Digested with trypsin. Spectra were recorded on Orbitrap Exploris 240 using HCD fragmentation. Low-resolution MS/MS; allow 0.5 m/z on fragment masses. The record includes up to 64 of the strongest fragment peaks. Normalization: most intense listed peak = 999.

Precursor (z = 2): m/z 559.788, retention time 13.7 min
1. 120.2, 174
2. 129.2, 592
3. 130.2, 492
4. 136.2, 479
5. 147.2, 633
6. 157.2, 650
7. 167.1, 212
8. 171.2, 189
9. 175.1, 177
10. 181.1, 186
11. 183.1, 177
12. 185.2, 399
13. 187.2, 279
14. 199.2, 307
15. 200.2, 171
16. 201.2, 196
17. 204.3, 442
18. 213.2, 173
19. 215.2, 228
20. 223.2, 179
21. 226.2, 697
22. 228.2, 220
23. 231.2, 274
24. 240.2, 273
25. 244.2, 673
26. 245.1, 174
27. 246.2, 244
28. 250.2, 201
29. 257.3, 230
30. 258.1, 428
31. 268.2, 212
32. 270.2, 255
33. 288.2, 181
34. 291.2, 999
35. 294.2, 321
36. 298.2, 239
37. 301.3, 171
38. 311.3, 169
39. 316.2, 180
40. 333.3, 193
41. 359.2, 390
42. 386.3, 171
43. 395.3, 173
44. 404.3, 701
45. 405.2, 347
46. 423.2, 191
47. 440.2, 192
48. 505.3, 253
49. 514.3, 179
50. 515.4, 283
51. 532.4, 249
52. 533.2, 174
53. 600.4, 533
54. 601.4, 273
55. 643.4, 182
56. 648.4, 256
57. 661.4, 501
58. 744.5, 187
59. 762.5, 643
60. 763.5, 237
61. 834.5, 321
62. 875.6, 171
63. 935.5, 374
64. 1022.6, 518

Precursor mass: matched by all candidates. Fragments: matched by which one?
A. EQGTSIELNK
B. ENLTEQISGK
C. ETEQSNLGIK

Option B. Matching the b and y ions to the spectrum gives 2 for A, 9 for B and 3 for C.

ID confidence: high
Identified fragments:
y1-18	129.2
y1	147.2
y2-17	187.2
y2	204.3
b2-18	226.2
b2	244.2
y3	291.2
y4-18	386.3
y4	404.3
b4-18	440.2
y5-18	514.3
y5-17	515.4
y5	532.4
y6-18	643.4
y6	661.4
y7	762.5
y7 iso1	763.5
y8	875.6